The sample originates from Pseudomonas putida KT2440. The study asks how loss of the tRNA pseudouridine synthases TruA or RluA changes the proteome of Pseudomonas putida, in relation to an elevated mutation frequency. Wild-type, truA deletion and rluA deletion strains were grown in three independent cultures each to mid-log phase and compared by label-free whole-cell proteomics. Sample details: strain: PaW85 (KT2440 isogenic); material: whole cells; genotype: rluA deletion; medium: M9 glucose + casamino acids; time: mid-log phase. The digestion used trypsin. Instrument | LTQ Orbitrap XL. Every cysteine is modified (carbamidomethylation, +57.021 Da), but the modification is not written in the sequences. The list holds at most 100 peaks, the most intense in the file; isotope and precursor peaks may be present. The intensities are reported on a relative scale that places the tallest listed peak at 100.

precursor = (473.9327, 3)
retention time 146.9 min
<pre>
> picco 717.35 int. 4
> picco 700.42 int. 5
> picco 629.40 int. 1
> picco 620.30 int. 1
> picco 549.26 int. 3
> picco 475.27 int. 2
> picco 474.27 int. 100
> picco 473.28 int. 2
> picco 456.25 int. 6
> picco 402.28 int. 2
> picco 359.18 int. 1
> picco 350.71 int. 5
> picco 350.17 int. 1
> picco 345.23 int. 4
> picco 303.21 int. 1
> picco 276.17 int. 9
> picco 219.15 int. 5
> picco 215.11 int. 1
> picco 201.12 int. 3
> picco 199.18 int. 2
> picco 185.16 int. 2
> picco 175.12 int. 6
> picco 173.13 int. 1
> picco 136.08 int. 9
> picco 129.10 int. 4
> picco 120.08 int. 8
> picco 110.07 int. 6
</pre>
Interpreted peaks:
175.12,y1 +R
276.17,y2 +T
549.26,y5 +TGD
620.30,y6 +A
717.35,y7 +P
359.18,y7^2
350.17,y7-18^2
199.18,a2
173.13,internal-TV-28
201.12,internal-TV
136.08,imm Y
Proposed peptide: LLTVLYPATGDTR - 90%
Modifications: none
Calculated monoisotopic mass: 1418.7769 Da
Error: -0.5 ppm
Stretches of unproven order: L1-Y6, T9-D11